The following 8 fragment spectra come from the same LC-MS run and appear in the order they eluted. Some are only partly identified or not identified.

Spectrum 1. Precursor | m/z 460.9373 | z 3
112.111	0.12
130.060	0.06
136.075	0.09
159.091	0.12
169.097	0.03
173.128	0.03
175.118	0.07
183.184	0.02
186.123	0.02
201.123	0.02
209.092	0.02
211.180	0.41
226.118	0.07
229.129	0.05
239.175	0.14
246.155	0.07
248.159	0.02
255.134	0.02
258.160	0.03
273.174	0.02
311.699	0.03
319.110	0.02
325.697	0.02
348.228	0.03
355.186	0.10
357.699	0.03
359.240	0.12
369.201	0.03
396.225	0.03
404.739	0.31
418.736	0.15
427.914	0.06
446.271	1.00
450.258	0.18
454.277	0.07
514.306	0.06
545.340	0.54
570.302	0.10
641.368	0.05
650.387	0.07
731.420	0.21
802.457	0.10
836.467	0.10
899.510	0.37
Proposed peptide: (+26.02)-VLDKPAWVSIAR
Assignment confidence: possible, 55%
Assigned peaks:
112.111	0.12 <unassigned>
130.060	0.06 <unassigned>
136.075	0.09 <unassigned>
159.091	0.12 <Imm-W>
169.097	0.03 <internal-PA>
173.128	0.03 <internal-SI-CO>
175.118	0.07 <y1>
183.184	0.02 <unassigned>
186.123	0.02 <unassigned>
201.123	0.02 <internal-SI>
209.092	0.02 <unassigned>
211.180	0.41 <a2>
226.118	0.07 <unassigned>
229.129	0.05 <y2-NH3>
239.175	0.14 <b2>
246.155	0.07 <y2>
248.159	0.02 <unassigned>
255.134	0.02 <unassigned>
258.160	0.03 <unassigned>
273.174	0.02 <y5++>
311.699	0.03 <unassigned>
319.110	0.02 <unassigned>
325.697	0.02 <b6++>
348.228	0.03 <unassigned>
355.186	0.10 <unassigned>
357.699	0.03 <y6-NH3++>
359.240	0.12 <y3>
369.201	0.03 <unassigned>
396.225	0.03 <unassigned>
404.739	0.31 <unassigned>
418.736	0.15 <b7++>
427.914	0.06 <unassigned>
446.271	1.00 <y4>
450.258	0.18 <y8++>
454.277	0.07 <unassigned>
514.306	0.06 <y9++>
545.340	0.54 <y5>
570.302	0.10 <unassigned>
641.368	0.05 <unassigned>
650.387	0.07 <b6>
731.420	0.21 <y6>
802.457	0.10 <y7>
836.467	0.10 <b7>
899.510	0.37 <y8>

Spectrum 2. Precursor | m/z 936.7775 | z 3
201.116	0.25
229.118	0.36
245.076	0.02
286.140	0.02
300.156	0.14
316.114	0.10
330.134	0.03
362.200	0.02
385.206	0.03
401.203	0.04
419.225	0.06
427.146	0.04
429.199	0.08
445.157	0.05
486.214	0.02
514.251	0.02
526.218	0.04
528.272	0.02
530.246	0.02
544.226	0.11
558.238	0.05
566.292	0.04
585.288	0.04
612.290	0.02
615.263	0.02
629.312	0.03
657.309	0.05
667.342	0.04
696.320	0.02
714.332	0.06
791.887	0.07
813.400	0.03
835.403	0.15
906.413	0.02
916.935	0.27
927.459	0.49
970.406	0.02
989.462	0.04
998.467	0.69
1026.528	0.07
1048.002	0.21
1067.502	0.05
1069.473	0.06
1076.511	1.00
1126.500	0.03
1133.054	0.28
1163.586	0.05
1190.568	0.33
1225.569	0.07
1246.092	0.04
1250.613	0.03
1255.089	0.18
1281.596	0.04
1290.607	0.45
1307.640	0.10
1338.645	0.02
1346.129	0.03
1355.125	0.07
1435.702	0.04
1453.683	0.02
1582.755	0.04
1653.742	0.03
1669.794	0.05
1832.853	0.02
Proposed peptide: SHSTGGLQDTGNQSPLVSPSAM(+15.99)SSSATGK as its M+3 isotope
Assignment confidence: possible, 55%
Assigned peaks:
201.116	0.25 <unassigned>
229.118	0.36 <unassigned>
245.076	0.02 <unassigned>
286.140	0.02 <unassigned>
300.156	0.14 <unassigned>
316.114	0.10 <unassigned>
330.134	0.03 <unassigned>
362.200	0.02 <unassigned>
385.206	0.03 <unassigned>
401.203	0.04 <unassigned>
419.225	0.06 <unassigned>
427.146	0.04 <unassigned>
429.199	0.08 <unassigned>
445.157	0.05 <unassigned>
486.214	0.02 <unassigned>
514.251	0.02 <unassigned>
526.218	0.04 <unassigned>
528.272	0.02 <unassigned>
530.246	0.02 <unassigned>
544.226	0.11 <unassigned>
558.238	0.05 <unassigned>
566.292	0.04 <unassigned>
585.288	0.04 <unassigned>
612.290	0.02 <unassigned>
615.263	0.02 <unassigned>
629.312	0.03 <unassigned>
657.309	0.05 <unassigned>
667.342	0.04 <unassigned>
696.320	0.02 <unassigned>
714.332	0.06 <unassigned>
791.887	0.07 <unassigned>
813.400	0.03 <unassigned>
835.403	0.15 <unassigned>
906.413	0.02 <unassigned>
916.935	0.27 <unassigned>
927.459	0.49 <unassigned>
970.406	0.02 <unassigned>
989.462	0.04 <unassigned>
998.467	0.69 <unassigned>
1026.528	0.07 <unassigned>
1048.002	0.21 <unassigned>
1067.502	0.05 <unassigned>
1069.473	0.06 <unassigned>
1076.511	1.00 <unassigned>
1126.500	0.03 <y12>
1133.054	0.28 <unassigned>
1163.586	0.05 <unassigned>
1190.568	0.33 <unassigned>
1225.569	0.07 <y13>
1246.092	0.04 <unassigned>
1250.613	0.03 <unassigned>
1255.089	0.18 <unassigned>
1281.596	0.04 <unassigned>
1290.607	0.45 <unassigned>
1307.640	0.10 <unassigned>
1338.645	0.02 <y14>
1346.129	0.03 <unassigned>
1355.125	0.07 <unassigned>
1435.702	0.04 <y15>
1453.683	0.02 <unassigned>
1582.755	0.04 <unassigned>
1653.742	0.03 <unassigned>
1669.794	0.05 <unassigned>
1832.853	0.02 <unassigned>

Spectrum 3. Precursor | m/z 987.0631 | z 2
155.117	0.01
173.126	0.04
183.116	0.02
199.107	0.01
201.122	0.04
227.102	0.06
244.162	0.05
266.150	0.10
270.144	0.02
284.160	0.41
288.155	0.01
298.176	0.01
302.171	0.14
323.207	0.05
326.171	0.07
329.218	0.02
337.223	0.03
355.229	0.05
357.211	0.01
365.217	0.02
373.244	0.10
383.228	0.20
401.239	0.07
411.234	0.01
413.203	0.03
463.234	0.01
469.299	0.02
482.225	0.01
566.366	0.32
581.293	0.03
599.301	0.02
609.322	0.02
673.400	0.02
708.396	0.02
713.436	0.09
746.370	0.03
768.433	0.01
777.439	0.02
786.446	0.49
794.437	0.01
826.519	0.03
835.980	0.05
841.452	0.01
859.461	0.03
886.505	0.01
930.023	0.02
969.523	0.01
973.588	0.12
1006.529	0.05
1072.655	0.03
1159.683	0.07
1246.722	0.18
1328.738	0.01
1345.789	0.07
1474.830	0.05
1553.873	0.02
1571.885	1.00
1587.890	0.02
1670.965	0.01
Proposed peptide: ISSIISIQASLNTQIEVR as its M+1 isotope
Assignment confidence: possible, 40%
Assigned peaks:
155.117	0.01 <unassigned>
173.126	0.04 <a2>
183.116	0.02 <b2-H2O>
199.107	0.01 <unassigned>
201.122	0.04 <b2>
227.102	0.06 <unassigned>
244.162	0.05 <unassigned>
266.150	0.10 <unassigned>
270.144	0.02 <b3-H2O>
284.160	0.41 <unassigned>
288.155	0.01 <b3>
298.176	0.01 <unassigned>
302.171	0.14 <unassigned>
323.207	0.05 <unassigned>
326.171	0.07 <unassigned>
329.218	0.02 <unassigned>
337.223	0.03 <unassigned>
355.229	0.05 <unassigned>
357.211	0.01 <unassigned>
365.217	0.02 <unassigned>
373.244	0.10 <a4>
383.228	0.20 <b4-H2O>
401.239	0.07 <b4>
411.234	0.01 <unassigned>
413.203	0.03 <unassigned>
463.234	0.01 <unassigned>
469.299	0.02 <unassigned>
482.225	0.01 <unassigned>
566.366	0.32 <unassigned>
581.293	0.03 <unassigned>
599.301	0.02 <unassigned>
609.322	0.02 <unassigned>
673.400	0.02 <unassigned>
708.396	0.02 <unassigned>
713.436	0.09 <unassigned>
746.370	0.03 <unassigned>
768.433	0.01 <unassigned>
777.439	0.02 <y14-H2O++>
786.446	0.49 <y14++>
794.437	0.01 <unassigned>
826.519	0.03 <unassigned>
835.980	0.05 <unassigned>
841.452	0.01 <y7-H2O>
859.461	0.03 <y7>
886.505	0.01 <y16++>
930.023	0.02 <y17++>
969.523	0.01 <unassigned>
973.588	0.12 <unassigned>
1006.529	0.05 <unassigned>
1072.655	0.03 <unassigned>
1159.683	0.07 <unassigned>
1246.722	0.18 <unassigned>
1328.738	0.01 <b13>
1345.789	0.07 <unassigned>
1474.830	0.05 <unassigned>
1553.873	0.02 <y14-H2O>
1571.885	1.00 <y14>
1587.890	0.02 <unassigned>
1670.965	0.01 <unassigned>

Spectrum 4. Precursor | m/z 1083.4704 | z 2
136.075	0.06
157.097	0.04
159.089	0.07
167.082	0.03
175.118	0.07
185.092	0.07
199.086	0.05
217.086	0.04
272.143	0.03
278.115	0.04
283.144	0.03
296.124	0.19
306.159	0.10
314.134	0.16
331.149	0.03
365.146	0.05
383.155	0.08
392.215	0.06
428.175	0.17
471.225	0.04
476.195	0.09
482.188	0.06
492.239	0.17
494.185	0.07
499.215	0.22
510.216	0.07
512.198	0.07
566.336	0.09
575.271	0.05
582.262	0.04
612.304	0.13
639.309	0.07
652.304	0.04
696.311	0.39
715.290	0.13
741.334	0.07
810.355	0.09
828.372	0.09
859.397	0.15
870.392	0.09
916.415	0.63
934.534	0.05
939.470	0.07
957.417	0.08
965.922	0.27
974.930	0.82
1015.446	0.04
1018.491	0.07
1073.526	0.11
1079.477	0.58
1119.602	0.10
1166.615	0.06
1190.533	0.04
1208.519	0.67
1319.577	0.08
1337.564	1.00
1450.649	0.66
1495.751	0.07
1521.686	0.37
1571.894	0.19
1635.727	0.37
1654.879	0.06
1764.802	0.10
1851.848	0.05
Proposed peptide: ESPSENALEEYGYGFWMR as its M+1 isotope
Assignment confidence: confident, 99%
Assigned peaks:
136.075	0.06 <Imm-Y>
157.097	0.04 <internal-SP-CO>
159.089	0.07 <Imm-W>
167.082	0.03 <internal-SP-H2O>
175.118	0.07 <y1>
185.092	0.07 <internal-SP>
199.086	0.05 <unassigned>
217.086	0.04 <unassigned>
272.143	0.03 <unassigned>
278.115	0.04 <internal-GYG>
283.144	0.03 <unassigned>
296.124	0.19 <b3-H2O>
306.159	0.10 <y2>
314.134	0.16 <b3>
331.149	0.03 <unassigned>
365.146	0.05 <unassigned>
383.155	0.08 <b4-H2O>
392.215	0.06 <unassigned>
428.175	0.17 <internal-PSEN>
471.225	0.04 <unassigned>
476.195	0.09 <unassigned>
482.188	0.06 <unassigned>
492.239	0.17 <y3>
494.185	0.07 <unassigned>
499.215	0.22 <internal-PSENA>
510.216	0.07 <unassigned>
512.198	0.07 <b5-H2O>
566.336	0.09 <unassigned>
575.271	0.05 <unassigned>
582.262	0.04 <unassigned>
612.304	0.13 <internal-PSENAL>
639.309	0.07 <y4>
652.304	0.04 <unassigned>
696.311	0.39 <unassigned>
715.290	0.13 <b7>
741.334	0.07 <unassigned>
810.355	0.09 <unassigned>
828.372	0.09 <b8>
859.397	0.15 <y6>
870.392	0.09 <unassigned>
916.415	0.63 <y7>
934.534	0.05 <unassigned>
939.470	0.07 <unassigned>
957.417	0.08 <b9>
965.922	0.27 <y16-H2O++>
974.930	0.82 <y16++>
1015.446	0.04 <unassigned>
1018.491	0.07 <unassigned>
1073.526	0.11 <unassigned>
1079.477	0.58 <y8>
1119.602	0.10 <unassigned>
1166.615	0.06 <unassigned>
1190.533	0.04 <unassigned>
1208.519	0.67 <y9>
1319.577	0.08 <unassigned>
1337.564	1.00 <y10>
1450.649	0.66 <y11>
1495.751	0.07 <unassigned>
1521.686	0.37 <y12>
1571.894	0.19 <unassigned>
1635.727	0.37 <y13>
1654.879	0.06 <unassigned>
1764.802	0.10 <unassigned>
1851.848	0.05 <unassigned>

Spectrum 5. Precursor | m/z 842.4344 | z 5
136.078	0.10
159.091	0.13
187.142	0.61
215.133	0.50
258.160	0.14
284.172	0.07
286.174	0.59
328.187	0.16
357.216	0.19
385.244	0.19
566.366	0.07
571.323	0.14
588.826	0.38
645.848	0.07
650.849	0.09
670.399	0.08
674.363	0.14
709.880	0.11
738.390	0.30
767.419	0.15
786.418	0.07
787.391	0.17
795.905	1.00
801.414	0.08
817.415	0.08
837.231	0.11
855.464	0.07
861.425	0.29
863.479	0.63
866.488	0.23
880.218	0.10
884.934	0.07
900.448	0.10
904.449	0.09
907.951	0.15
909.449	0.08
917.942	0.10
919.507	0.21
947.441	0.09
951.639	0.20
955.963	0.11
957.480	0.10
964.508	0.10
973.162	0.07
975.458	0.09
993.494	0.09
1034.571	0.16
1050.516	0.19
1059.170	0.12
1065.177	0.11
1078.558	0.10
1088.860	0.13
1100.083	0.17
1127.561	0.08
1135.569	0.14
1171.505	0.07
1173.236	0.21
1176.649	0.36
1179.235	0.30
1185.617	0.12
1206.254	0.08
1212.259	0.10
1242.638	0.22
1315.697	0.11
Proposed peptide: TLAVWLGTAAGGILHHTTYTYNNMNGAGNNNVIQNIQHK as its M+1 isotope
Assignment confidence: unlikely, 30%
Alternatives: TLAVWLGTAAGGILHHTTYTYNNMN(+0.98)GAGNNNVIQNIQHK [unlikely, 15%]
A deamidated peptide is hard to tell from a heavier isotope of the unmodified one.
Assigned peaks (first sequence):
136.078	0.10 <Imm-Y>
159.091	0.13 <Imm-W>
187.142	0.61 <a2>
215.133	0.50 <unassigned>
258.160	0.14 <unassigned>
284.172	0.07 <y2>
286.174	0.59 <b3>
328.187	0.16 <unassigned>
357.216	0.19 <unassigned>
385.244	0.19 <b4>
566.366	0.07 <unassigned>
571.323	0.14 <b5>
588.826	0.38 <unassigned>
645.848	0.07 <unassigned>
650.849	0.09 <unassigned>
670.399	0.08 <unassigned>
674.363	0.14 <unassigned>
709.880	0.11 <unassigned>
738.390	0.30 <unassigned>
767.419	0.15 <y6>
786.418	0.07 <unassigned>
787.391	0.17 <unassigned>
795.905	1.00 <unassigned>
801.414	0.08 <unassigned>
817.415	0.08 <unassigned>
837.231	0.11 <unassigned>
855.464	0.07 <unassigned>
861.425	0.29 <unassigned>
863.479	0.63 <y7-NH3>
866.488	0.23 <unassigned>
880.218	0.10 <unassigned>
884.934	0.07 <unassigned>
900.448	0.10 <unassigned>
904.449	0.09 <unassigned>
907.951	0.15 <unassigned>
909.449	0.08 <unassigned>
917.942	0.10 <unassigned>
919.507	0.21 <unassigned>
947.441	0.09 <unassigned>
951.639	0.20 <unassigned>
955.963	0.11 <unassigned>
957.480	0.10 <unassigned>
964.508	0.10 <unassigned>
973.162	0.07 <unassigned>
975.458	0.09 <unassigned>
993.494	0.09 <unassigned>
1034.571	0.16 <unassigned>
1050.516	0.19 <unassigned>
1059.170	0.12 <unassigned>
1065.177	0.11 <unassigned>
1078.558	0.10 <unassigned>
1088.860	0.13 <unassigned>
1100.083	0.17 <unassigned>
1127.561	0.08 <unassigned>
1135.569	0.14 <unassigned>
1171.505	0.07 <unassigned>
1173.236	0.21 <unassigned>
1176.649	0.36 <unassigned>
1179.235	0.30 <unassigned>
1185.617	0.12 <unassigned>
1206.254	0.08 <unassigned>
1212.259	0.10 <unassigned>
1242.638	0.22 <unassigned>
1315.697	0.11 <unassigned>

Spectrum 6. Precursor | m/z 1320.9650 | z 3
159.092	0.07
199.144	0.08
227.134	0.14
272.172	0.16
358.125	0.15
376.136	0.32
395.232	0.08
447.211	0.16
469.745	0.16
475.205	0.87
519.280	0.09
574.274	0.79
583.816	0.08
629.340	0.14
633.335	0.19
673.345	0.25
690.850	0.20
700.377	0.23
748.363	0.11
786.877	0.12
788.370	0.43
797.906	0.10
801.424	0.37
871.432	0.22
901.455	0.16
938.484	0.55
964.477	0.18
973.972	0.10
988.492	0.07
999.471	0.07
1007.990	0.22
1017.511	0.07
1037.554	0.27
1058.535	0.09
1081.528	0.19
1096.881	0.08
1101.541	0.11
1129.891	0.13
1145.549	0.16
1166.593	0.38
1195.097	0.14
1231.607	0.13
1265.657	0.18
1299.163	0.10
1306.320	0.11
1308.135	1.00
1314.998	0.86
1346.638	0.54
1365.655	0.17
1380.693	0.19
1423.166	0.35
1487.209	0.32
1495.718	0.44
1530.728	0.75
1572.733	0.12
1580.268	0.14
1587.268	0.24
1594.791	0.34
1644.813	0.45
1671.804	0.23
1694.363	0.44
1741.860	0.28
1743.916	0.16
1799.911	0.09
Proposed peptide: (+26.02)-VTC(+45.99)VVVDISKDDPEVQFSWFVDDVEVHTAQTQPR
Assignment confidence: likely, 75%
Assigned peaks:
159.092	0.07 <Imm-W>
199.144	0.08 <a2>
227.134	0.14 <unassigned>
272.172	0.16 <y2>
358.125	0.15 <b3-H2O>
376.136	0.32 <b3>
395.232	0.08 <unassigned>
447.211	0.16 <a4>
469.745	0.16 <y8++>
475.205	0.87 <b4>
519.280	0.09 <y9++>
574.274	0.79 <b5>
583.816	0.08 <unassigned>
629.340	0.14 <y5>
633.335	0.19 <y11++>
673.345	0.25 <b6>
690.850	0.20 <y12++>
700.377	0.23 <y6>
748.363	0.11 <y13++>
786.877	0.12 <b14++>
788.370	0.43 <b7>
797.906	0.10 <y14++>
801.424	0.37 <y7>
871.432	0.22 <y15++>
901.455	0.16 <b8>
938.484	0.55 <y8>
964.477	0.18 <y16++>
973.972	0.10 <b17++>
988.492	0.07 <b9>
999.471	0.07 <y17-NH3++>
1007.990	0.22 <y17++>
1017.511	0.07 <unassigned>
1037.554	0.27 <y9>
1058.535	0.09 <unassigned>
1081.528	0.19 <y18++>
1096.881	0.08 <unassigned>
1101.541	0.11 <unassigned>
1129.891	0.13 <unassigned>
1145.549	0.16 <y19++>
1166.593	0.38 <y10>
1195.097	0.14 <y20++>
1231.607	0.13 <b11>
1265.657	0.18 <y11>
1299.163	0.10 <unassigned>
1306.320	0.11 <unassigned>
1308.135	1.00 <y22++>
1314.998	0.86 <unassigned>
1346.638	0.54 <b12>
1365.655	0.17 <y23++>
1380.693	0.19 <y12>
1423.166	0.35 <y24++>
1487.209	0.32 <y25++>
1495.718	0.44 <y13>
1530.728	0.75 <y26++>
1572.733	0.12 <b14>
1580.268	0.14 <unassigned>
1587.268	0.24 <y27++>
1594.791	0.34 <y14>
1644.813	0.45 <unassigned>
1671.804	0.23 <b15>
1694.363	0.44 <unassigned>
1741.860	0.28 <y15>
1743.916	0.16 <unassigned>
1799.911	0.09 <unassigned>

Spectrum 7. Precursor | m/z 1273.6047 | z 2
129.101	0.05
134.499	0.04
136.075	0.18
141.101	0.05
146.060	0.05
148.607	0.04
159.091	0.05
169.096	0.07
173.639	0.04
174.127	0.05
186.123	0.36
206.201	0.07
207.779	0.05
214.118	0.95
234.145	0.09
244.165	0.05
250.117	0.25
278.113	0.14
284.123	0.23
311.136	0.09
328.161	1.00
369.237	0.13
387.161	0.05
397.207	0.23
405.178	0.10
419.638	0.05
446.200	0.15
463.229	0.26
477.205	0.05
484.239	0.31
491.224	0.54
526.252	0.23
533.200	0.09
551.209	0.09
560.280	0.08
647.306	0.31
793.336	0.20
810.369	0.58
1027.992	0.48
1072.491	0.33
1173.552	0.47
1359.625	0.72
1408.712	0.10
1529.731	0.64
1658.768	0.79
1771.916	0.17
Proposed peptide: NVNYPADIEGLWTYVYYSYSK as its M+1 isotope
Assignment confidence: confident, 99%
Assigned peaks:
129.101	0.05 <y1-H2O>
134.499	0.04 <unassigned>
136.075	0.18 <Imm-Y>
141.101	0.05 <internal-PA-CO>
146.060	0.05 <unassigned>
148.607	0.04 <unassigned>
159.091	0.05 <Imm-W>
169.096	0.07 <internal-PA>
173.639	0.04 <unassigned>
174.127	0.05 <unassigned>
186.123	0.36 <a2>
206.201	0.07 <unassigned>
207.779	0.05 <unassigned>
214.118	0.95 <b2>
234.145	0.09 <y2>
244.165	0.05 <unassigned>
250.117	0.25 <internal-NY-CO>
278.113	0.14 <internal-NY>
284.123	0.23 <internal-PAD>
311.136	0.09 <b3-NH3>
328.161	1.00 <b3>
369.237	0.13 <unassigned>
387.161	0.05 <unassigned>
397.207	0.23 <y3>
405.178	0.10 <unassigned>
419.638	0.05 <unassigned>
446.200	0.15 <internal-NYPA>
463.229	0.26 <a4>
477.205	0.05 <unassigned>
484.239	0.31 <y4>
491.224	0.54 <b4>
526.252	0.23 <internal-PADIE>
533.200	0.09 <unassigned>
551.209	0.09 <unassigned>
560.280	0.08 <unassigned>
647.306	0.31 <y5>
793.336	0.20 <y6-NH3>
810.369	0.58 <y6>
1027.992	0.48 <y17++>
1072.491	0.33 <y8>
1173.552	0.47 <y9>
1359.625	0.72 <y10>
1408.712	0.10 <unassigned>
1529.731	0.64 <y12>
1658.768	0.79 <y13>
1771.916	0.17 <unassigned>

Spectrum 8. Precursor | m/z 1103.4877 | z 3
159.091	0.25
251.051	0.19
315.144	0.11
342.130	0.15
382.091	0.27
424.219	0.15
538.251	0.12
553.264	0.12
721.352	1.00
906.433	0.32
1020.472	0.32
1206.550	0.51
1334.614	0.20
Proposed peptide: TC(+45.99)MITDFFPEDITVEWQWNGQPAENYK
Assignment confidence: probable, 90%
Assigned peaks:
159.091	0.25 <Imm-W>
251.051	0.19 <b2>
315.144	0.11 <internal-WQ>
342.130	0.15 <internal-PED>
382.091	0.27 <b3>
424.219	0.15 <y3>
538.251	0.12 <unassigned>
553.264	0.12 <y4>
721.352	1.00 <y6>
906.433	0.32 <y8>
1020.472	0.32 <y9>
1206.550	0.51 <y10>
1334.614	0.20 <y11>

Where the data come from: Proteolysis was carried out with trypsin. Spectrometer: LTQ Orbitrap Elite.